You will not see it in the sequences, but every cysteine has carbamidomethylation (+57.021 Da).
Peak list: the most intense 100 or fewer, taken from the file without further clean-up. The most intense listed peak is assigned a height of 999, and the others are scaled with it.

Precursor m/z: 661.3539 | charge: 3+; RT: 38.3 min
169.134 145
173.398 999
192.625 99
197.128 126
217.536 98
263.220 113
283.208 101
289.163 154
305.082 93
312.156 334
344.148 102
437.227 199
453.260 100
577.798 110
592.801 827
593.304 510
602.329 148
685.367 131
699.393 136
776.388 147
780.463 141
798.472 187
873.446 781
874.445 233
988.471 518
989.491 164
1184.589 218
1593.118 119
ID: LEETILVPVDPSSVVDNR
Estimated confidence: 90%
Calculated monoisotopic mass: 1981.0368 Da | Bonds covered: 7 of 17 | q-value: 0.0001 | Protein match: ATP synthase gamma chain (atpG, A0A0D8FW94) | Position in protein: 181-198 | Precursor neutral mass: 1981.040 Da
Labelled peaks:
289.163 y2 +NR
602.329 y5 +VVD
776.388 y7 +SS
873.446 y8 +P
437.227 y8(2+)
988.471 y9 +D
1184.589 y11 +PV
592.801 y11(2+)
699.393 b6
798.472 b7 +V
780.463 b7-H2O
169.134 internal-VP-CO
197.128 internal-VP
312.156 internal-PVD
593.304 y11(2+)+i
874.445 y8+i

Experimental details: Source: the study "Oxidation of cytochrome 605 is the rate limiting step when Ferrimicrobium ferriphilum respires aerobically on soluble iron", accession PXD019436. Source species: Ferrimicrobium acidiphilum DSM 19497. Sample conditions: run type: fraction series; strain: DSM 19497; material: cells; fraction: basic reverse phase fraction 08. Digestion protease: trypsin. Acquired on Orbitrap Fusion with HCD.